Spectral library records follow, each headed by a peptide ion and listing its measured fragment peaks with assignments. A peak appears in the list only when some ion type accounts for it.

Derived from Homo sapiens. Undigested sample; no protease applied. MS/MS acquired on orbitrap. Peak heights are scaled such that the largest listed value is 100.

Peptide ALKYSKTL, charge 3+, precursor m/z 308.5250
84.082; I=51.3 [immonium K-NH3],
86.097; I=100.0 [immonium L/I],
132.102; I=12.3 [y1],
136.076; I=12.7 [immonium Y],
157.134; I=26.6 [a2],
185.129; I=4.2 [b2],
215.139; I=3.7 [y2-H2O],
233.152; I=5.8 [y2],
317.181; I=2.0 [internal SKT],
361.191; I=2.2 [internal KYS-H2O],
361.246; I=7.5 [y3],
361.709; I=2.0 [y6-NH3^2],
370.224; I=3.1 [y6^2],
379.199; I=11.3 [internal KYS],
405.252; I=2.3 [internal LKY],
448.279; I=8.5 [y4],
480.246; I=14.0 [internal YSKT],
507.294; I=3.8 [internal KYSK],
593.333; I=4.7 [y5-H2O],
611.340; I=20.3 [y5],
739.435; I=4.8 [y6],
923.559; I=28.0 [precursor]
Confidence in the match: 99%

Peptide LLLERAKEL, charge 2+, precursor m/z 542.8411
84.045; I=1.8 [immonium E-H2O],
84.081; I=7.7 [immonium K-NH3],
86.097; I=100.0 [immonium L/I],
102.056; I=1.3 [immonium E],
132.102; I=4.2 [y1],
199.181; I=64.0 [a2],
227.176; I=27.1 [b2],
243.134; I=17.2 [y2-H2O],
389.237; I=1.1 [y3],
420.752; I=1.2 [y7-H2O^2],
429.754; I=1.6 [y7^2],
485.283; I=1.3 [internal ERAK],
598.369; I=10.1 [y5-H2O],
616.376; I=7.5 [y5],
625.405; I=1.9 [b5],
727.411; I=11.1 [y6-H2O],
745.421; I=25.1 [y6],
824.541; I=19.1 [b7],
840.491; I=4.7 [y7-H2O],
841.481; I=3.7 [y7-NH3],
858.506; I=89.5 [y7],
953.581; I=9.4 [b8],
971.593; I=34.0 [y8]
Confidence in the match: 99%

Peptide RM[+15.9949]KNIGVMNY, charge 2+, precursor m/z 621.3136
86.097; I=67.3 [immonium L/I],
104.053; I=57.3 [immonium M],
112.088; I=8.3 [immonium R-NH3],
136.076; I=100.0 [immonium Y],
182.082; I=48.9 [y1],
279.098; I=33.9 [y2-NH3],
296.125; I=43.8 [y2],
368.240; I=5.8 [b3-CH4SO],
410.140; I=11.7 [y3-NH3],
427.166; I=12.2 [y3],
473.753; I=7.3 [b8^2],
530.774; I=8.2 [b9^2],
546.282; I=11.1 [b4],
595.367; I=3.8 [b5-CH4SO],
631.372; I=12.4 [a5],
652.391; I=8.6 [b6-CH4SO],
659.367; I=15.5 [b5],
716.388; I=11.4 [b6],
751.459; I=37.2 [b7-CH4SO],
787.464; I=82.3 [a7],
815.459; I=50.6 [b7],
882.505; I=43.0 [b8-CH4SO],
918.507; I=18.0 [a8],
946.496; I=24.5 [b8],
1241.616; I=54.1 [precursor]
Confidence in the match: 99%

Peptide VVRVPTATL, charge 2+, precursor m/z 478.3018
70.066; I=38.9 [immonium P],
72.081; I=51.5 [immonium V],
74.061; I=59.2 [immonium T],
86.097; I=89.5 [immonium L/I],
132.102; I=64.1 [y1],
145.097; I=4.6 [internal TA-CO],
155.081; I=4.9 [internal TA-H2O],
171.148; I=14.2 [a2],
173.092; I=7.9 [internal TA],
199.108; I=3.6 [internal PT],
199.144; I=5.3 [b2],
215.139; I=13.3 [y2-H2O],
233.149; I=57.9 [y2],
286.176; I=12.7 [y3-H2O],
326.711; I=5.1 [b6^2],
353.223; I=3.8 [b7-H2O^2],
355.244; I=14.0 [b3],
403.746; I=4.9 [b8-H2O^2],
426.317; I=4.6 [a4],
454.313; I=14.3 [b4],
634.403; I=28.1 [b6-H2O],
652.414; I=38.2 [b6],
695.455; I=52.1 [a7],
723.450; I=100.0 [b7],
739.443; I=7.7 [y7-H2O],
757.457; I=13.6 [y7],
796.502; I=20.8 [a8],
806.489; I=18.7 [b8-H2O],
824.493; I=60.4 [b8]
Confidence in the match: 99%

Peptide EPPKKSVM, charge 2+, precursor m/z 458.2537
102.056; I=23.0 [a1],
104.053; I=19.2 [immonium M],
150.059; I=67.0 [y1],
199.108; I=25.2 [a2],
209.092; I=53.1 [b2-H2O],
249.128; I=6.1 [y2],
345.206; I=20.5 [y6^2],
354.250; I=7.1 [internal PKK],
393.733; I=22.1 [y7^2],
464.251; I=15.2 [y4],
540.351; I=39.6 [internal PKKSV],
562.336; I=17.3 [b5-H2O],
592.350; I=8.4 [y5],
649.369; I=8.6 [b6-H2O],
689.401; I=100.0 [y6],
748.433; I=27.5 [b7-H2O],
766.448; I=14.0 [b7]
Confidence in the match: 99%

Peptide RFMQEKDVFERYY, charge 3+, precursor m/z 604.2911
136.076; I=47.0 [immonium Y],
182.082; I=18.7 [y1],
276.181; I=1.7 [a2],
277.118; I=3.3 [internal FE],
304.177; I=5.9 [b2],
345.145; I=5.4 [y2],
407.222; I=7.2 [a3],
433.218; I=2.0 [internal FER],
435.218; I=26.3 [b3],
484.217; I=3.8 [y3-NH3],
501.247; I=12.6 [y3],
532.286; I=1.7 [internal VFER],
535.283; I=9.7 [a4],
546.245; I=2.3 [b4-NH3],
563.277; I=37.3 [b4],
596.282; I=1.6 [internal FERY],
630.290; I=28.8 [y4],
647.304; I=12.7 [b10-NH3^2],
664.324; I=35.4 [a5],
675.291; I=9.2 [b5-NH3],
692.317; I=56.3 [b5],
777.358; I=90.7 [y5],
803.388; I=1.7 [b6-NH3],
820.410; I=11.9 [b6],
876.429; I=61.6 [y6],
917.427; I=13.9 [b7-H2O],
918.417; I=2.4 [b7-NH3],
935.435; I=48.6 [b7],
974.433; I=1.8 [y7-NH3],
991.457; I=88.0 [y7],
1006.511; I=3.2 [a8],
1034.501; I=5.1 [b8],
1119.546; I=11.3 [y8],
1810.865; I=100.0 [precursor]
Confidence in the match: 99%